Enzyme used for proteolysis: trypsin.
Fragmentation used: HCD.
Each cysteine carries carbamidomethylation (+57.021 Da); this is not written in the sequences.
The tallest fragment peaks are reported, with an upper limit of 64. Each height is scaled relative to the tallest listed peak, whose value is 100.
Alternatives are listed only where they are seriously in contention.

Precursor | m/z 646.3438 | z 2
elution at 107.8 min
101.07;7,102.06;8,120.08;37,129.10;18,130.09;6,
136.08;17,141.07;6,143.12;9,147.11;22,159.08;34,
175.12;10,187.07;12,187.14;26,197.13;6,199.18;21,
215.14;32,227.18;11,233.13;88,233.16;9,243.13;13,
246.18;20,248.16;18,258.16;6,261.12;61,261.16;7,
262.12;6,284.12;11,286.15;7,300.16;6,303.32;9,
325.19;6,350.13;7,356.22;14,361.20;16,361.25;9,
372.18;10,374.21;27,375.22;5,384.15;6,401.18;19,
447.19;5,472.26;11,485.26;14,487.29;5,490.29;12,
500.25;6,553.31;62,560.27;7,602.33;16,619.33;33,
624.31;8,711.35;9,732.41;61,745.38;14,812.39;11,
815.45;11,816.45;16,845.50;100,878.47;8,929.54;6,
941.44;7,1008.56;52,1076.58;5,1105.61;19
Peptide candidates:
#1 DAPYLIEEITK	almost certain, 99%
Chemical formula: C59H94N12O20
Calculated monoisotopic mass: 1290.6707 Da
Precursor error: +1.8 ppm
Intensity explained: 71%
Residues the ladder does not order: D1-A2, E8-I9
Matched peaks:
101.07;7 unassigned,102.06;8 immonium E,120.08;37 unassigned,129.10;18 y1-H2O,130.09;6 y1-NH3,
136.08;17 immonium Y,141.07;6 unassigned,143.12;9 unassigned,147.11;22 y1,159.08;34 a2,
175.12;10 unassigned,187.07;12 b2,187.14;26 int(IT-CO),197.13;6 int(IT-H2O),199.18;21 int(LI-CO),
215.14;32 int(IT),227.18;11 int(LI),233.13;88 int(PY-CO),233.16;9 unassigned,243.13;13 int(IE),
246.18;20 unassigned,248.16;18 y2,258.16;6 unassigned,261.12;61 int(PY),261.16;7 unassigned,
262.12;6 unassigned,284.12;11 b3,286.15;7 unassigned,300.16;6 unassigned,303.32;9 unassigned,
325.19;6 unassigned,350.13;7 unassigned,356.22;14 int(LIE),361.20;16 unassigned,361.25;9 unassigned,
372.18;10 int(IEE),374.21;27 int(PYL),375.22;5 unassigned,384.15;6 unassigned,401.18;19 unassigned,
447.19;5 b4,472.26;11 unassigned,485.26;14 unassigned,487.29;5 int(PYLI),490.29;12 y4,
500.25;6 unassigned,553.31;62 y9^2,560.27;7 b5,602.33;16 unassigned,619.33;33 y5,
624.31;8 unassigned,711.35;9 unassigned,732.41;61 y6,745.38;14 int(PYLIEE),812.39;11 unassigned,
815.45;11 unassigned,816.45;16 unassigned,845.50;100 y7,878.47;8 unassigned,929.54;6 unassigned,
941.44;7 unassigned,1008.56;52 y8,1076.58;5 unassigned,1105.61;19 y9